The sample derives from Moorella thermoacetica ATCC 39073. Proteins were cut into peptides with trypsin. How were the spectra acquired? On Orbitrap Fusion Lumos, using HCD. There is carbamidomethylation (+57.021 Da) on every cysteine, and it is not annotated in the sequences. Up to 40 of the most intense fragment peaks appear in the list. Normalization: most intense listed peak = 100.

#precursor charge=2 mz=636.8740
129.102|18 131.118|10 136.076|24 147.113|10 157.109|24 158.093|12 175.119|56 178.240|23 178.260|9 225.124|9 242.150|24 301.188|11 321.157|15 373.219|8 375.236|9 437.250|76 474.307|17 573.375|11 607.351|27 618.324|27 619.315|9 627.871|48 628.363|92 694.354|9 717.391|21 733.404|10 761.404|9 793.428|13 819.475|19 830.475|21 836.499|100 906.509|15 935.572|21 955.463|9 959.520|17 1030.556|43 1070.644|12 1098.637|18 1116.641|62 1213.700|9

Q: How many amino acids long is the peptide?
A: A total of 11 residues.

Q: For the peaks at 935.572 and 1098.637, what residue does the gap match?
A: A residue mass of 163.063, that of tyrosine (Y), matches the observed gap of 163.065.

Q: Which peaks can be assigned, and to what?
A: 175.119 -> y1 +R, 437.250 -> y3 +VY, 694.354 -> y6 +AAD, 793.428 -> y7 +V, 906.509 -> y8 +L, 1116.641 -> y10 +PL, 836.499 -> b8, 935.572 -> b9 +V, 1098.637 -> b10 +Y, 157.109 -> y1-H2O, 158.093 -> y1-NH3, 321.157 -> y2-NH3, 819.475 -> b8-NH3, 1070.644 -> a10, 627.871 -> parent-H2O^2+, 628.363 -> parent-NH3^2+, 242.150 -> internal VAA, 136.076 -> Imm-Y

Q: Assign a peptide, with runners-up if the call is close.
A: {"RPLLVAADVYR": "confident, 99%"}